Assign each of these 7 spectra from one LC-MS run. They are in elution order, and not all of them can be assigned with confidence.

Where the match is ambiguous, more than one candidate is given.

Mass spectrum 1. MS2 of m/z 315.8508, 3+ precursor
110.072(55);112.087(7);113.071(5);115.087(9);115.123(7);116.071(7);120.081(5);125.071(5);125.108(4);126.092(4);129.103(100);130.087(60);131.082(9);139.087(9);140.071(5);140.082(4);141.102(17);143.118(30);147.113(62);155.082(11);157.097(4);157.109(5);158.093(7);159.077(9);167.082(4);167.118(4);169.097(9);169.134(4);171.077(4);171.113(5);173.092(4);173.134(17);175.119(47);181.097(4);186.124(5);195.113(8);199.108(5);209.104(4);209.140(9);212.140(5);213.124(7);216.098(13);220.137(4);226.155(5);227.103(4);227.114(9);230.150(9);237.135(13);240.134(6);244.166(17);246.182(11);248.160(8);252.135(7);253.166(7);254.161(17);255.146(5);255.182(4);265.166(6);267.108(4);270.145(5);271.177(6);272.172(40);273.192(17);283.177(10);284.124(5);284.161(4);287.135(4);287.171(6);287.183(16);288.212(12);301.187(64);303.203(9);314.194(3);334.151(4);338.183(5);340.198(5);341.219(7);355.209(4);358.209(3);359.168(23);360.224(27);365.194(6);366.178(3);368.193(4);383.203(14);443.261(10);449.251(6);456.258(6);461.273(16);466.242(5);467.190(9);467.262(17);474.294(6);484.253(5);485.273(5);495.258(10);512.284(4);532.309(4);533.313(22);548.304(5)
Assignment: K(me)SAPSTGGVK
Match confidence: strong, 90%
Assigned peaks: 147.113 -> y(1)+; 246.182 -> y(2)+; 303.203 -> y(3)+; 360.224 -> y(4)+; 461.273 -> y(5)+; 548.304 -> y(6)+; 230.150 -> b(2)+; 301.187 -> b(3)+; 485.273 -> b(5)+; 129.103 -> y(1)-H2O+; 130.087 -> y(1)-NH3+; 443.261 -> y(5)-H2O+; 212.140 -> b(2)-H2O+; 213.124 -> b(2)-NH3+; 283.177 -> b(3)-H2O+; 284.161 -> b(3)-NH3+; 467.262 -> b(5)-H2O+; 115.123 -> a(1)+; 273.192 -> a(3)+; 216.098 -> TGG internal

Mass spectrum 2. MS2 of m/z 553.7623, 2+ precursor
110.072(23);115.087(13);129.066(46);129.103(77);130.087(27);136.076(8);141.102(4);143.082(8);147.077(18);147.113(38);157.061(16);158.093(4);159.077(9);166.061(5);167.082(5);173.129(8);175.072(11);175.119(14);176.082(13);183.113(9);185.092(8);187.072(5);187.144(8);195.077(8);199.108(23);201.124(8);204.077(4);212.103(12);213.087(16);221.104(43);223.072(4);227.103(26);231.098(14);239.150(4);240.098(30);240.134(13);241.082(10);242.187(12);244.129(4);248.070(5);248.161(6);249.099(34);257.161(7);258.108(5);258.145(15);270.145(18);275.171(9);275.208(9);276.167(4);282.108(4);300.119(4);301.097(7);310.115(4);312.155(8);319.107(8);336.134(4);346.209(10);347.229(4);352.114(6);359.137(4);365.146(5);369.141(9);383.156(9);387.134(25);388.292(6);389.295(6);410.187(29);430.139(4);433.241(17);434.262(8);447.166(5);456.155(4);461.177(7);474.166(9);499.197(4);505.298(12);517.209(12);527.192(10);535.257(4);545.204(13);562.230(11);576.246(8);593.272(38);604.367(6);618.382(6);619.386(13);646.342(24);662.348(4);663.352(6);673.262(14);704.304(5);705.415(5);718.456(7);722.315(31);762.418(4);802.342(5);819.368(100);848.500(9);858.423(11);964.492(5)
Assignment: SSLPEC(cam)SAQK
Match confidence: strong, 90%
Assigned peaks: 147.113 -> y(1)+; 275.171 -> y(2)+; 346.209 -> y(3)+; 433.241 -> y(4)+; 593.272 -> y(5)+; 722.315 -> y(6)+; 819.368 -> y(7)+; 410.187 -> y(7)++; 175.072 -> b(2)+; 129.103 -> y(1)-H2O+; 130.087 -> y(1)-NH3+; 257.161 -> y(2)-H2O+; 258.145 -> y(2)-NH3+; 576.246 -> y(5)-NH3+; 704.304 -> y(6)-H2O+; 802.342 -> y(7)-NH3+; 157.061 -> b(2)-H2O+; 270.145 -> b(3)-H2O+; 147.077 -> a(2)+; 301.097 -> C(cam)SA-H2O internal; 319.107 -> C(cam)SA internal; 387.134 -> PEC(cam) internal; 447.166 -> C(cam)SAQ internal; 474.166 -> PEC(cam)S internal; 545.204 -> PEC(cam)SA internal; 673.262 -> PEC(cam)SAQ internal

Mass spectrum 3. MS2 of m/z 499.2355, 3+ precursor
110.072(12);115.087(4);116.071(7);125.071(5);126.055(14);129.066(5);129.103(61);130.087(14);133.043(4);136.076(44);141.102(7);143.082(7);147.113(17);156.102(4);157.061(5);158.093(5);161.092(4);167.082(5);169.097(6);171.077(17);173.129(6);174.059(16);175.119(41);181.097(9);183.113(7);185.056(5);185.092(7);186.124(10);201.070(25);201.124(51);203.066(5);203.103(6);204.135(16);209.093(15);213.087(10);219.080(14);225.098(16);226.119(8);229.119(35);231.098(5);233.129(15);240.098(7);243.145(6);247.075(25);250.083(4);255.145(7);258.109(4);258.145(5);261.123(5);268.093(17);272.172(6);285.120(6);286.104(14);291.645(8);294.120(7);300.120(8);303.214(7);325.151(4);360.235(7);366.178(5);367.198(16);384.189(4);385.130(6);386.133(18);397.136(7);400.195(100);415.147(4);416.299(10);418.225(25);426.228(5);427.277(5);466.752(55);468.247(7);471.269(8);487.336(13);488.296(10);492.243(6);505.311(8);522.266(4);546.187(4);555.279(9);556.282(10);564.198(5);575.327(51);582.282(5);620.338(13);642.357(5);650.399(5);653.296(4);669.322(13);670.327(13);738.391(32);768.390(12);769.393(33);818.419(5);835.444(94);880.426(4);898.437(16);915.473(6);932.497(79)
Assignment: MDSTEPPYSQK(cam)R
Match confidence: moderate, 75%
Assigned peaks: 175.119 -> y(1)+; 360.235 -> y(2)+; 488.296 -> y(3)+; 575.327 -> y(4)+; 738.391 -> y(5)+; 835.444 -> y(6)+; 418.225 -> y(6)++; 932.497 -> y(7)+; 466.752 -> y(7)++; 247.075 -> b(2)+; 564.198 -> b(5)+; 158.093 -> y(1)-NH3+; 471.269 -> y(3)-NH3+; 818.419 -> y(6)-NH3+; 915.473 -> y(7)-NH3+; 522.266 -> y(8)-H2O++; 546.187 -> b(5)-H2O+; 219.080 -> a(2)+; 136.076 -> imm(Y)

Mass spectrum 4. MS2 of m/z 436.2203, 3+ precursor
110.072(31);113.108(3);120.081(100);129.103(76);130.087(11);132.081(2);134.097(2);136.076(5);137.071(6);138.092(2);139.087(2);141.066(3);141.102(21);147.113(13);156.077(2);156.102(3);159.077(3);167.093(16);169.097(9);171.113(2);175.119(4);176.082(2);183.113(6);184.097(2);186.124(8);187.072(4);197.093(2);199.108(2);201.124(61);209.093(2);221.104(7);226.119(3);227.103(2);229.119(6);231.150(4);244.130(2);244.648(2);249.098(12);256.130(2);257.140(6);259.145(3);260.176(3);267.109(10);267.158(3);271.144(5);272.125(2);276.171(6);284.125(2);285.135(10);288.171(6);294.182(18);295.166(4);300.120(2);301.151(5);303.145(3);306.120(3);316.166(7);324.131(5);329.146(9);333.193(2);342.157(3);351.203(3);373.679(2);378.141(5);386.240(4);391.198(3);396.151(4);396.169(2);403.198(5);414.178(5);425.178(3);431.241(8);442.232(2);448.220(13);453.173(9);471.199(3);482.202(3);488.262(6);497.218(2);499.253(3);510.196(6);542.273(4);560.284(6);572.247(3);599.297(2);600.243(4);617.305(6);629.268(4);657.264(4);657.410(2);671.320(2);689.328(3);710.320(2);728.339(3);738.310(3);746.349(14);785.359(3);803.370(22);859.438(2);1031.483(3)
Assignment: (cam)-FKDLGEEHFK
Match confidence: weak, 45%
Competing matches: FK(cam)DLGEEHFK (very weak, 20%)
These differ only in where the modification sits.
Assigned peaks, assuming the first: 147.113 -> y(1)+; 294.182 -> y(2)+; 431.241 -> y(3)+; 560.284 -> y(4)+; 689.328 -> y(5)+; 746.349 -> y(6)+; 373.679 -> y(6)++; 859.438 -> y(7)+; 333.193 -> b(2)+; 448.220 -> b(3)+; 129.103 -> y(1)-H2O+; 130.087 -> y(1)-NH3+; 276.171 -> y(2)-H2O+; 542.273 -> y(4)-H2O+; 671.320 -> y(5)-H2O+; 728.339 -> y(6)-H2O+; 316.166 -> b(2)-NH3+; 301.151 -> b(5)-NH3++; 378.141 -> EEH-H2O internal; 396.151 -> EEH internal; 396.169 -> EHF-H2O internal; 414.178 -> EHF internal; 453.173 -> GEEH internal; 110.072 -> imm(H); 120.081 -> imm(F)

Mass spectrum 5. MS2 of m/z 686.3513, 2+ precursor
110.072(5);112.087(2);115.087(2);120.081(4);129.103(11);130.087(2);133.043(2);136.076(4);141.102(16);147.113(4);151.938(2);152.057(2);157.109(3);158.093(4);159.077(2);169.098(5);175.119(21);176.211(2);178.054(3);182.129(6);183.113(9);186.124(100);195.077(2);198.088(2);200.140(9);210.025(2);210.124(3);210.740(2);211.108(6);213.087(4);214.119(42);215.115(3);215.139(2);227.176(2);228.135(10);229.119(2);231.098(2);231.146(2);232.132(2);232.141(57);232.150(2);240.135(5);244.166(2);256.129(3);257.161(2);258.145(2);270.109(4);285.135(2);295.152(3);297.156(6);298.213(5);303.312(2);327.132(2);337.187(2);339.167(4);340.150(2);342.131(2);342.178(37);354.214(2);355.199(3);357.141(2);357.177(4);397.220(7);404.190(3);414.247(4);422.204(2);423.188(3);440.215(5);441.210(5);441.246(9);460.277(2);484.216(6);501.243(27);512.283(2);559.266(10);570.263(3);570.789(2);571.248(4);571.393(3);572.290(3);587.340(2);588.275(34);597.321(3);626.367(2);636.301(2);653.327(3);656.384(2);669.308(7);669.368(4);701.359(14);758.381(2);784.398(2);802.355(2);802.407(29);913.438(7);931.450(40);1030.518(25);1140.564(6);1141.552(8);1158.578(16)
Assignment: (cam)-GVQVETISPGDGR
Match confidence: moderate, 75%
Assigned peaks: 175.119 -> y(1)+; 232.141 -> y(2)+; 404.190 -> y(4)+; 501.243 -> y(5)+; 588.275 -> y(6)+; 701.359 -> y(7)+; 802.407 -> y(8)+; 931.450 -> y(9)+; 1030.518 -> y(10)+; 1158.578 -> y(11)+; 214.119 -> b(2)+; 342.178 -> b(3)+; 441.246 -> b(4)+; 1140.564 -> b(11)+; 157.109 -> y(1)-H2O+; 158.093 -> y(1)-NH3+; 215.115 -> y(2)-NH3+; 484.216 -> y(5)-NH3+; 570.263 -> y(6)-H2O+; 571.248 -> y(6)-NH3+; 784.398 -> y(8)-H2O+; 913.438 -> y(9)-H2O+; 1141.552 -> y(11)-NH3+; 570.789 -> y(11)-H2O++; 653.327 -> b(6)-H2O+; 186.124 -> a(2)+; 200.140 -> VQ-CO internal; 211.108 -> VE-H2O internal; 213.087 -> ET-H2O internal; 215.139 -> TI internal; 228.135 -> VQ internal; 229.119 -> VE internal; 231.098 -> ET internal; 270.109 -> PGD internal; 327.132 -> PGDG internal; 339.167 -> QVE-H2O internal; 355.199 -> ISPG internal; 357.141 -> SPGD internal; 357.177 -> QVE internal; 112.087 -> imm(R-NH3)

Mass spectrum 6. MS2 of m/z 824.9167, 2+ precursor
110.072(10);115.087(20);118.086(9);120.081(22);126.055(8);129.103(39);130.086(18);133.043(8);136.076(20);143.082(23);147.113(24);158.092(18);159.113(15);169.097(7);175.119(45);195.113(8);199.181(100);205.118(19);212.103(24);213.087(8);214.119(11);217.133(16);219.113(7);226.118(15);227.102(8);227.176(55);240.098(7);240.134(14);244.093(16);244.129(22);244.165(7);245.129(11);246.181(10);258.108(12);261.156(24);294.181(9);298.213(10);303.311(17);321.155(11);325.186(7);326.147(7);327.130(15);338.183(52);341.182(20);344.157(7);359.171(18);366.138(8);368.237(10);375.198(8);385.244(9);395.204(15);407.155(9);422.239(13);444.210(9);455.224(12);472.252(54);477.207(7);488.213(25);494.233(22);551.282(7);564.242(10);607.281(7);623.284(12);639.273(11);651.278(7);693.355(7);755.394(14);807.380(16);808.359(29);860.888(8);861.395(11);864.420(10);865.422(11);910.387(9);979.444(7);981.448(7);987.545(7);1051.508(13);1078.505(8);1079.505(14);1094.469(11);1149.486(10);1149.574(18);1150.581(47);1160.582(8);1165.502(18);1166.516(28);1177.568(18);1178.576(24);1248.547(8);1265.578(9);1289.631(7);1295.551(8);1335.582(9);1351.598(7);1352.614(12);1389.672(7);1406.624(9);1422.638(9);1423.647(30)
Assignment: LIASVADDEAAVPNNK plus a sodium ion in place of a proton (+21.982 Da), site not determined
Match confidence: strong, 90%
Assigned peaks: 147.113 -> y(1)+; 261.156 -> y(2)+; 375.198 -> y(3)+; 472.252 -> y(4)+; 864.420 -> y(8)+; 979.444 -> y(9)+; 1094.469 -> y(10)+; 1165.502 -> y(11)+; 1351.598 -> y(13)+; 1422.638 -> y(14)+; 227.176 -> b(2)+; 298.213 -> b(3)+; 385.244 -> b(4)+; 1078.505 -> b(11)+; 1177.568 -> b(12)+; 129.103 -> y(1)-H2O+; 130.086 -> y(1)-NH3+; 244.129 -> y(2)-NH3+; 455.224 -> y(4)-NH3+; 199.181 -> a(2)+; 1149.574 -> a(12)+; 326.147 -> PNN internal; 865.422 -> y(8)+ M+1; 1178.576 -> b(12)+ M+1

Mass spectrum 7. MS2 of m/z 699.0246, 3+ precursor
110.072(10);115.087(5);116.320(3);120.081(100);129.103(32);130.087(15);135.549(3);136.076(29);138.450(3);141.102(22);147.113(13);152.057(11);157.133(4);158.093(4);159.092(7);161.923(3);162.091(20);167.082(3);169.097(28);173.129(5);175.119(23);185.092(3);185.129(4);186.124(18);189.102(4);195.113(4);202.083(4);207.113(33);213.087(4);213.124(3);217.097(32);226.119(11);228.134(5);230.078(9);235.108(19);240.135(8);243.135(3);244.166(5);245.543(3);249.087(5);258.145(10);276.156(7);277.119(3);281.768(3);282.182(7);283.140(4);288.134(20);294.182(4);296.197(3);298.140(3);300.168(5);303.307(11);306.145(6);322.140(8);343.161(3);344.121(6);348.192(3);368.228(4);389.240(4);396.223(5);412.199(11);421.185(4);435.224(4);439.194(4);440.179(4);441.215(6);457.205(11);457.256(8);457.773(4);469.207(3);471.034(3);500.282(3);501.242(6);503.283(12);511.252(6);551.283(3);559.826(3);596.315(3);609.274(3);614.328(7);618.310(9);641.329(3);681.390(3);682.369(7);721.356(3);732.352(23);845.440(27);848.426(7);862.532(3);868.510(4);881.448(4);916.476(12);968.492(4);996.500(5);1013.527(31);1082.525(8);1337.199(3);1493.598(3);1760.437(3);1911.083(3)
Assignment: FSAYIK(cam)NSNPALNDNLEK
Match confidence: moderate, 70%
Assigned peaks: 147.113 -> y(1)+; 276.156 -> y(2)+; 389.240 -> y(3)+; 503.283 -> y(4)+; 618.310 -> y(5)+; 732.352 -> y(6)+; 845.440 -> y(7)+; 916.476 -> y(8)+; 1013.527 -> y(9)+; 235.108 -> b(2)+; 306.145 -> b(3)+; 469.207 -> b(4)+; 881.448 -> b(7)+; 968.492 -> b(8)+; 1082.525 -> b(9)+; 129.103 -> y(1)-H2O+; 130.087 -> y(1)-NH3+; 258.145 -> y(2)-H2O+; 996.500 -> y(9)-NH3+; 217.097 -> b(2)-H2O+; 288.134 -> b(3)-H2O+; 207.113 -> a(2)+; 441.215 -> a(4)+; 141.102 -> PA-CO internal; 157.133 -> AL-CO internal; 169.097 -> PA internal; 185.129 -> AL internal; 202.083 -> NS internal; 228.134 -> LN internal; 230.078 -> ND internal; 243.135 -> LE internal; 282.182 -> PAL internal; 283.140 -> NPA internal; 300.168 -> K(cam)N internal; 322.140 -> SAY internal; 343.161 -> LND internal; 344.121 -> NDN internal; 348.192 -> AYI internal; 396.223 -> NPAL internal; 435.224 -> SAYI internal; 457.205 -> LNDN internal; 500.282 -> IK(cam)NS internal; 501.242 -> K(cam)NSN internal; 511.252 -> PALND internal; 120.081 -> imm(F); 136.076 -> imm(Y)

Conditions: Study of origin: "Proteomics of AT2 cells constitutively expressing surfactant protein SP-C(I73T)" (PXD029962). Species: Mus musculus. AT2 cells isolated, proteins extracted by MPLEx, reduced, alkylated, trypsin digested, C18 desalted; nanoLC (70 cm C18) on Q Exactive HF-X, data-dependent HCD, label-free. Proteins were subjected to digestion with trypsin. Ion dissociation was performed by HCD.